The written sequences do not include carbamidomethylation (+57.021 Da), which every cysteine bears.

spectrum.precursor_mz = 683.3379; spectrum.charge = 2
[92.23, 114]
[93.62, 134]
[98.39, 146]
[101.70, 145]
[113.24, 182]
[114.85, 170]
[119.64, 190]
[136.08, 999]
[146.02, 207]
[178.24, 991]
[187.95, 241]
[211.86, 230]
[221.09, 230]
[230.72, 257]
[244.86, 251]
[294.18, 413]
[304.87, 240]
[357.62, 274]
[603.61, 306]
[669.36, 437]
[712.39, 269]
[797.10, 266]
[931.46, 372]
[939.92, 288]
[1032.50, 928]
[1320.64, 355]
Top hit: YGITDFFLDFK (confident)
Mods: none | Formula: C68H92N12O18 | Calculated monoisotopic mass: 1364.6653 Da | Precursor mass error: -2.9 ppm | Share of listed intensity explained: 39% | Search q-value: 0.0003 | Residues whose order the peaks leave open: Y1-G2, D5-F6, F7-D9, F10-K11
Assignments: 136.08 = immonium Y, 221.09 = b2, 294.18 = y2, 669.36 = y5, 931.46 = y7, 1032.50 = y8

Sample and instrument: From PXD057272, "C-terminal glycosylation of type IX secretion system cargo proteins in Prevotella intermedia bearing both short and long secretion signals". Sample: Prevotella intermedia ATCC 25611 = DSM 20706. The sample: strain: ATCC 25611; medium: brain-heart infusion and tryptic soy broth with hemin, vitamin K and cysteine; time: 24 h growth. Cleavage enzyme: trypsin. Acquisition: HCD on Orbitrap Fusion Lumos.